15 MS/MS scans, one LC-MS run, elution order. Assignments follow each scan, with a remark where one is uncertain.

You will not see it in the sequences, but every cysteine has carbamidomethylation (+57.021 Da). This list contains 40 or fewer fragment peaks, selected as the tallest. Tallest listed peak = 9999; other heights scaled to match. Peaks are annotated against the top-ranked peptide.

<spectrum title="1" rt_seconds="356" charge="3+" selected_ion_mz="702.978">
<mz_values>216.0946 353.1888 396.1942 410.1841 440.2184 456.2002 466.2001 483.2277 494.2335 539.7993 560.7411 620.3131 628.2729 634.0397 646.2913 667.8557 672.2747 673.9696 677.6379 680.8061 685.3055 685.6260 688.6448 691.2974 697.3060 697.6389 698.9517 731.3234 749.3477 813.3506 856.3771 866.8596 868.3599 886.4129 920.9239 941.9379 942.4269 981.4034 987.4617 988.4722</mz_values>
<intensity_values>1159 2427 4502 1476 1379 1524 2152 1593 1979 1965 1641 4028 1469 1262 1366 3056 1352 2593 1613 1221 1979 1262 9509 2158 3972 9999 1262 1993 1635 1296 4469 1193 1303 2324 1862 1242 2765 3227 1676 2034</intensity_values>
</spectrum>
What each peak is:
m/z 396.1942: b3
m/z 466.2001: b4-NH3
m/z 483.2277: b4
m/z 494.2335: y9²⁺
m/z 560.7411: b9²⁺
m/z 620.3131: y6
m/z 628.2729: b5-H2O
m/z 646.2913: b5
m/z 673.9696: y17³⁺
m/z 697.3060: prec-NH3³⁺
m/z 731.3234: y13²⁺
m/z 749.3477: y7
m/z 856.3771: y15²⁺
m/z 866.8596: b15²⁺
m/z 886.4129: y8
m/z 941.9379: y16²⁺
m/z 987.4617: y9
m/z 988.4722: y9 isotope
Candidates, best first:
* SHK(carb)SYSCQVTHEGSTVEK (unlikely)
* (carb)-SHKSYSCQVTHEGSTVEK (unlikely)

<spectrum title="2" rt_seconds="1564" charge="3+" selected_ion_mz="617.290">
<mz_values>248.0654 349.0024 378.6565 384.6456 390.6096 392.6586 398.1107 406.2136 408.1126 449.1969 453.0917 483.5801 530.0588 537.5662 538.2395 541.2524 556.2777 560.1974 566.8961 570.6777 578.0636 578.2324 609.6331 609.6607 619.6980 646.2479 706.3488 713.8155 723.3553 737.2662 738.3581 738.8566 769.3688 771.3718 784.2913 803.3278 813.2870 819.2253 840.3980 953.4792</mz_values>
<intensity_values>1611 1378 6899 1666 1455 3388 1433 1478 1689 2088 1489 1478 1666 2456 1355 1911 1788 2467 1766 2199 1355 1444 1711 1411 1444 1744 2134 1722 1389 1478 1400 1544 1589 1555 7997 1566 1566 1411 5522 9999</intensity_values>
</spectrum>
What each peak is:
m/z 248.0654: b2
m/z 392.6586: b7²⁺
m/z 449.1969: b8²⁺
m/z 541.2524: b10²⁺
m/z 560.1974: b5
m/z 713.8155: b13-H2O²⁺
m/z 769.3688: y7
m/z 784.2913: b7
m/z 840.3980: y8
m/z 953.4792: y9
Candidates, best first:
* SCKS(-h2o)DSHLLASFETGTK (unlikely)
* SCKSD(-h2o)SHLLASFETGTK (unlikely)
* SCKSDS(-h2o)HLLASFETGTK (unlikely)

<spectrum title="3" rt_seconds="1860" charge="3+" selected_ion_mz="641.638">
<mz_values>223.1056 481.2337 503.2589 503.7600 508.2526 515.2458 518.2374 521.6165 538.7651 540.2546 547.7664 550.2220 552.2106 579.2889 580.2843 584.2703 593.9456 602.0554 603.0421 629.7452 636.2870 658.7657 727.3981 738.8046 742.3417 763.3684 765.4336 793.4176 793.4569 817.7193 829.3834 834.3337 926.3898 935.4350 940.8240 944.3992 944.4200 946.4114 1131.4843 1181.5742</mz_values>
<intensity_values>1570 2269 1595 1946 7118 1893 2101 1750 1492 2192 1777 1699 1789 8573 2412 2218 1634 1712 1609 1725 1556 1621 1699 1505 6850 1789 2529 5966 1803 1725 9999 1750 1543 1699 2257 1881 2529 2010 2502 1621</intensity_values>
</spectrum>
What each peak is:
m/z 508.2526: y4
m/z 538.7651: b10-H2O²⁺
m/z 547.7664: b10²⁺
m/z 579.2889: y5
m/z 742.3417: y6
m/z 765.4336: a8
m/z 793.4176: b8
m/z 829.3834: y7
m/z 926.3898: y8-H2O
m/z 944.4200: y8
m/z 1181.5742: b11
Candidates, best first:
* LRPTGGPNWDSYATTMR (probable)
Peptide ends: one end was not made by the enzyme

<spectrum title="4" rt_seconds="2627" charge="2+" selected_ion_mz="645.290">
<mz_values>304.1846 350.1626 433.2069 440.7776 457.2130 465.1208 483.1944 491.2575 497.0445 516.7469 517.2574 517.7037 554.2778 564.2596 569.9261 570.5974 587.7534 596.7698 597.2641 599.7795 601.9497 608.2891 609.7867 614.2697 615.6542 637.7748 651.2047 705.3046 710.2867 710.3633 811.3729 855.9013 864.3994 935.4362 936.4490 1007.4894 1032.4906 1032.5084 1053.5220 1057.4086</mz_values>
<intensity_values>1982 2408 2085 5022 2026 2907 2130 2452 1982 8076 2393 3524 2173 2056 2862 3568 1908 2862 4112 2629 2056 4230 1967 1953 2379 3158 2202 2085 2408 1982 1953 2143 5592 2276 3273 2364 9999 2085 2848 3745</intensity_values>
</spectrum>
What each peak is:
m/z 483.1944: b5
m/z 516.7469: y9²⁺
m/z 587.7534: y10-H2O²⁺
m/z 864.3994: y7
m/z 935.4362: y8
m/z 1032.4906: y9
Candidates, best first:
* PCPAGHFNSFR (confident)
Peptide ends: one end was not made by the enzyme

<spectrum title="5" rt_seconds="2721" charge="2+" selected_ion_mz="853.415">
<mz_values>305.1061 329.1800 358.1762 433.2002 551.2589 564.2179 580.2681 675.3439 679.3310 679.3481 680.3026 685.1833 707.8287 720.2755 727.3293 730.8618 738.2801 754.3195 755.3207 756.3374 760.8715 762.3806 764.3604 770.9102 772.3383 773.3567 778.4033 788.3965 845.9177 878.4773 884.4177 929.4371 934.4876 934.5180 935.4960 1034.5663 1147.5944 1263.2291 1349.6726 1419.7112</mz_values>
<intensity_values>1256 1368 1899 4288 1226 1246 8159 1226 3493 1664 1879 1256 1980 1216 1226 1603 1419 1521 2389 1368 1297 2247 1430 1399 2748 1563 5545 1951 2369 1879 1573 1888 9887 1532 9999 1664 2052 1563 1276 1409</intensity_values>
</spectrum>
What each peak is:
m/z 329.1800: a3
m/z 358.1762: y3-H2O
m/z 433.2002: y4
m/z 580.2681: y5
m/z 675.3439: y13²⁺
m/z 679.3481: y6
m/z 730.8618: y14-H2O²⁺
m/z 754.3195: b7-H2O
m/z 755.3207: b7-NH3
m/z 772.3383: b7
m/z 778.4033: y7
m/z 934.4876: y9
m/z 935.4960: y9 isotope
m/z 1147.5944: y11
m/z 1349.6726: y13
Candidates, best first:
* NLESDNVGVVVFGNDK (probable)
Peptide ends: one end was not made by the enzyme

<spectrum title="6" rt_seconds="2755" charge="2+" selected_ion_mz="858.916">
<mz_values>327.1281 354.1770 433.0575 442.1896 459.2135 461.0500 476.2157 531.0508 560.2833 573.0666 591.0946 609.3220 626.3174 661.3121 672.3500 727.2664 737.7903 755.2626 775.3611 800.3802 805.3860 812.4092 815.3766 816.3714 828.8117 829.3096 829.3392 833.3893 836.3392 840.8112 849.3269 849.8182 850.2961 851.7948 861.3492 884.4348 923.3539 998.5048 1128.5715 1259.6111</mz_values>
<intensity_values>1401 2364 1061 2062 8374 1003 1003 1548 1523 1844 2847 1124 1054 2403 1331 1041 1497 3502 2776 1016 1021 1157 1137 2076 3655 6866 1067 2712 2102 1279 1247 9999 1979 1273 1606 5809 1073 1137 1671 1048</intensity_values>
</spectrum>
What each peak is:
m/z 354.1770: internal QPQ
m/z 442.1896: y4-NH3
m/z 459.2135: y4
m/z 560.2833: b4
m/z 815.3766: b6-H2O
m/z 816.3714: b6-NH3
m/z 833.3893: b6
m/z 884.4348: y8
Candidates, best first:
* WTK(carb)TCLPLSQPQQS (unlikely)

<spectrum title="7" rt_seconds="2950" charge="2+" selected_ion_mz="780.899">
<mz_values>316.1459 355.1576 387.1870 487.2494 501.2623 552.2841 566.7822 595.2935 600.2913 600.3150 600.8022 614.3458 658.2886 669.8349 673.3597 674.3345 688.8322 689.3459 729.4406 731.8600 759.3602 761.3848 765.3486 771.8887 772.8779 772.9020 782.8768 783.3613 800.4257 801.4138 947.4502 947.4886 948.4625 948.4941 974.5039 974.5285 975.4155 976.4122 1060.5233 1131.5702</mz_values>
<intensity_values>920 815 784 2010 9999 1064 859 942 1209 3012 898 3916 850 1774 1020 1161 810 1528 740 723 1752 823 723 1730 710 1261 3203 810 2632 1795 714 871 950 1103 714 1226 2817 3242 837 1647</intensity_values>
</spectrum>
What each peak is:
m/z 355.1576: internal PQE
m/z 387.1870: y3-NH3
m/z 501.2623: y4
m/z 614.3458: y5
m/z 688.8322: y12²⁺
m/z 761.3848: b8
m/z 771.8887: prec-H2O²⁺
m/z 800.4257: y6
m/z 947.4502: b9
m/z 947.4886: y7
m/z 1060.5233: b10
m/z 1131.5702: y9
Candidates, best first:
* LATSGPSFWLPQEK (probable)
Peptide ends: one end was not made by the enzyme

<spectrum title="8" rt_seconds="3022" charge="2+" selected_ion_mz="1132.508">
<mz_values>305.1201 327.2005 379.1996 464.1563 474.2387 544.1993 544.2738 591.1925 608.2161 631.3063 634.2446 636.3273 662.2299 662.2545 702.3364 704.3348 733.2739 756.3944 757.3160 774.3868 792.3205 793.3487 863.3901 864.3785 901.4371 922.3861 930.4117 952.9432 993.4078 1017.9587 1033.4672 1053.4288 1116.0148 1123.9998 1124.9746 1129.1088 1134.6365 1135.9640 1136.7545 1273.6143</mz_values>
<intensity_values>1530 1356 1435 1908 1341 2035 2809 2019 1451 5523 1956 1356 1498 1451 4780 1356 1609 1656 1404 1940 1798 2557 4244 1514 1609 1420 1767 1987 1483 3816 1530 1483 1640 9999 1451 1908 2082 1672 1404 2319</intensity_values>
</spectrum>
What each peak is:
m/z 327.2005: internal AALA
m/z 544.2738: y5
m/z 631.3063: y6
m/z 702.3364: y7
m/z 863.3901: b9
m/z 901.4371: y9
m/z 1017.9587: b20²⁺
m/z 1123.9998: prec-NH3²⁺
Candidates, best first:
* YSNDGAALAELEEQAASADKPN (likely)

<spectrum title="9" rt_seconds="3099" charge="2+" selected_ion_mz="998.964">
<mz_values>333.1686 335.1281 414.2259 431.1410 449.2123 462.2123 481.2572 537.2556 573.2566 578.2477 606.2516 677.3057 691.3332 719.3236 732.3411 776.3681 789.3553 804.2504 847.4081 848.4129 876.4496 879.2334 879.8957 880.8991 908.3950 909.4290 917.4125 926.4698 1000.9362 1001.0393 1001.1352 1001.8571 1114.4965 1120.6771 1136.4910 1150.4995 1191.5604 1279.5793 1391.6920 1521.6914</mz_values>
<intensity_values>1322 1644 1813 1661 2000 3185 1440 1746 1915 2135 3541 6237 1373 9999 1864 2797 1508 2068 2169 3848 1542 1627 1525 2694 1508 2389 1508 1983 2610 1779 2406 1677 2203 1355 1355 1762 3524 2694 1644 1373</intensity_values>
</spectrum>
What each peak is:
m/z 333.1686: y3
m/z 335.1281: b4
m/z 462.2123: y4
m/z 573.2566: y5-NH3
m/z 578.2477: a7
m/z 606.2516: b7
m/z 677.3057: y6
m/z 691.3332: a8
m/z 719.3236: b8
m/z 776.3681: y7
m/z 847.4081: y8
m/z 879.8957: y18-H2O²⁺
m/z 917.4125: y19²⁺
m/z 1150.4995: b12
m/z 1191.5604: y11
m/z 1391.6920: y13
Candidates, best first:
* YGGGAAEISCALAVSQEADK (probable)
Peptide ends: one end was not made by the enzyme

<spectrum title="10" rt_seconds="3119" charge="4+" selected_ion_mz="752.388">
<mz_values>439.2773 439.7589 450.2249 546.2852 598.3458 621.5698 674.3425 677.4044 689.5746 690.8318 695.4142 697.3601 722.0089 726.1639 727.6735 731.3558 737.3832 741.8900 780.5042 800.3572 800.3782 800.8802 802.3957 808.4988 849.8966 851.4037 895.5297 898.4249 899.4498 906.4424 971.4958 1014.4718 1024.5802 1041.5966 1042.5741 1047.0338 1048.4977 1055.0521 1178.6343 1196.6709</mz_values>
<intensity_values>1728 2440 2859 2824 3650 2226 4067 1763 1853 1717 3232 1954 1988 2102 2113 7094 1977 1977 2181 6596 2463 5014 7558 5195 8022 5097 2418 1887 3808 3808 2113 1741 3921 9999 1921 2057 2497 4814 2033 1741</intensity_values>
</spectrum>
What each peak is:
m/z 439.7589: b8-NH3²⁺
m/z 450.2249: y8²⁺
m/z 546.2852: y4
m/z 598.3458: b10²⁺
m/z 674.3425: y5
m/z 677.4044: b6-H2O
m/z 695.4142: b6
m/z 731.3558: y6
m/z 780.5042: a7
m/z 800.3782: y14²⁺
m/z 802.3957: y7
m/z 808.4988: b7
m/z 849.8966: y15²⁺
m/z 895.5297: b8
m/z 899.4498: y8
m/z 906.4424: y16²⁺
m/z 1014.4718: y9
m/z 1024.5802: b9
m/z 1178.6343: b10-NH3
Candidates, best first:
* LNRPLTLSEK(carb)IVYGHLDDPAGQEIER (probable)

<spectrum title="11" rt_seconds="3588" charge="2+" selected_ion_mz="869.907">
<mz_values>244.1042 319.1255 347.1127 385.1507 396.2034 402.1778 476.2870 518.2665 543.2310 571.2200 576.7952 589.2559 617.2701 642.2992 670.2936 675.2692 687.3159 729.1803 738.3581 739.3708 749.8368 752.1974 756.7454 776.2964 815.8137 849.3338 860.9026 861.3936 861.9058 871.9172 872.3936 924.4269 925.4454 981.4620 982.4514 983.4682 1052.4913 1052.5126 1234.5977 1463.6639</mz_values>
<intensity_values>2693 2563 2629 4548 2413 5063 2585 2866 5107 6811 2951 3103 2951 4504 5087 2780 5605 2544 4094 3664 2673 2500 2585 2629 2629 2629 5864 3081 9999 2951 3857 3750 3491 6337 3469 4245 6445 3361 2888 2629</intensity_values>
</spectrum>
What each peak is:
m/z 385.1507: b3-NH3
m/z 402.1778: b3
m/z 571.2200: b4-NH3
m/z 670.2936: b5-NH3
m/z 687.3159: b5
m/z 738.3581: y6
m/z 860.9026: prec-H2O²⁺
m/z 861.3936: prec-NH3²⁺
m/z 924.4269: y7
m/z 981.4620: y8
m/z 1052.5126: y9
m/z 1463.6639: b12
Candidates, best first:
* QICWVAGWGYIEEK (probable)
Peptide ends: one end was not made by the enzyme

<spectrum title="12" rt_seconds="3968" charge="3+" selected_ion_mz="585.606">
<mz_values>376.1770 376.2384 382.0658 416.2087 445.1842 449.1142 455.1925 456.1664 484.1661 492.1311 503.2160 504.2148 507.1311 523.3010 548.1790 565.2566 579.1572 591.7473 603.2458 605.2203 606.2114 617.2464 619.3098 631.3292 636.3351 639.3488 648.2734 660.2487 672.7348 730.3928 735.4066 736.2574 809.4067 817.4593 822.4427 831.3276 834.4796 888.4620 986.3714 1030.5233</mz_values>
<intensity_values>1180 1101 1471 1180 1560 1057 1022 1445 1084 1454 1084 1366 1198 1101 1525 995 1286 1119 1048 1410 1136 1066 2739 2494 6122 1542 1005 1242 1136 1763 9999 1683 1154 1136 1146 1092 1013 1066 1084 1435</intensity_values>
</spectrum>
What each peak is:
m/z 445.1842: b4
m/z 492.1311: internal SDEC
m/z 605.2203: b5
m/z 619.3098: y5-NH3
m/z 636.3351: y5
m/z 735.4066: y6
m/z 736.2574: b6
m/z 817.4593: y7-NH3
m/z 834.4796: y7
Candidates, best first:
* LSDECMNAVVNFLSR (probable)
Peptide ends: one end was not made by the enzyme

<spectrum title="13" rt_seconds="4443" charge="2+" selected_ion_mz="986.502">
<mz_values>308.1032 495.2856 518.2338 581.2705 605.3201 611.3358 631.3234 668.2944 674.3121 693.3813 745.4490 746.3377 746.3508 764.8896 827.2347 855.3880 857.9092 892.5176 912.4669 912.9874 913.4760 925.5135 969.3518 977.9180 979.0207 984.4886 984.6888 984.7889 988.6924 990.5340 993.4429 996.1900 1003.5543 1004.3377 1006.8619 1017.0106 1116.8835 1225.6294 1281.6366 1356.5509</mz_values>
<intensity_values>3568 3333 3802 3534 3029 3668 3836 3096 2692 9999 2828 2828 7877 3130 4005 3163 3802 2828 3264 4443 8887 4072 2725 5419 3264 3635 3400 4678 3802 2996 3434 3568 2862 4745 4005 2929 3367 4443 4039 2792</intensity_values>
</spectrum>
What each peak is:
m/z 518.2338: b4
m/z 631.3234: b5
m/z 746.3508: b6
m/z 912.4669: y15²⁺
Candidates, best first:
* FPLCIDPQQQALNWIK selected as M+1 (possible)

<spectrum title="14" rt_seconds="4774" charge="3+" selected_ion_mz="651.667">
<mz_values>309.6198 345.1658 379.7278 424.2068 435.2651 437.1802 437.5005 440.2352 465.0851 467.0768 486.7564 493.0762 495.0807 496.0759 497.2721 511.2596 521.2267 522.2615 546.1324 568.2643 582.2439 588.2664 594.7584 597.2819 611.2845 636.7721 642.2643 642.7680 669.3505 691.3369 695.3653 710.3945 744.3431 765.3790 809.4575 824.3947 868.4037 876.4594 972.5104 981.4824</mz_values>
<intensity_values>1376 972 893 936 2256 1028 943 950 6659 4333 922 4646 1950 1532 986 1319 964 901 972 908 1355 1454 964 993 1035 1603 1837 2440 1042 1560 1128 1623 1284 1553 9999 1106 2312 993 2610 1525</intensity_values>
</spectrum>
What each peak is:
m/z 486.7564: y9²⁺
m/z 511.2596: b5
m/z 691.3369: y6
m/z 868.4037: b8
m/z 972.5104: y9
m/z 981.4824: b9
Candidates, best first:
* WGPVANWGLPIAAINDMK (likely)

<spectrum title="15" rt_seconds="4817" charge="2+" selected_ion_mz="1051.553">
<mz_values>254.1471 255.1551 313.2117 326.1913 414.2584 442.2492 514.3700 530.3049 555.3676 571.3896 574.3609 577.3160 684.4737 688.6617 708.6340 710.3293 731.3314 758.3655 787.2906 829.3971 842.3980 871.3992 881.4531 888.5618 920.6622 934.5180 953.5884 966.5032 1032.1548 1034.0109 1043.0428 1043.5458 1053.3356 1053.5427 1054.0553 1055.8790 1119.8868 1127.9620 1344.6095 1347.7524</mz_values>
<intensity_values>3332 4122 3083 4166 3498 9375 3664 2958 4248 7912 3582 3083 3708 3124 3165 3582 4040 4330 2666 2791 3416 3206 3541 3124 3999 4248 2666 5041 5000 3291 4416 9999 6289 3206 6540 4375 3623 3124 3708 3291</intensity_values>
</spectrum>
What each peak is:
m/z 254.1471: b3-H2O
m/z 514.3700: y4
m/z 571.3896: y5
m/z 684.4737: y6
m/z 758.3655: b8
m/z 829.3971: b9
m/z 888.5618: y8
m/z 966.5032: y19²⁺
m/z 1043.0428: prec-NH3²⁺
m/z 1043.5458: prec-NH3²⁺ isotope
m/z 1344.6095: b14-NH3
Candidates, best first:
* GLTAVSNN(deam)AGVDNFGLGLLLR (possible)
* GLTAVSN(deam)NAGVDNFGLGLLLR (unlikely)

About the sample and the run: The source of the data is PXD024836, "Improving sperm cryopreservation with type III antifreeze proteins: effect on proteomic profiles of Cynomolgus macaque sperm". The protease here was trypsin. Data acquired on timsTOF Pro.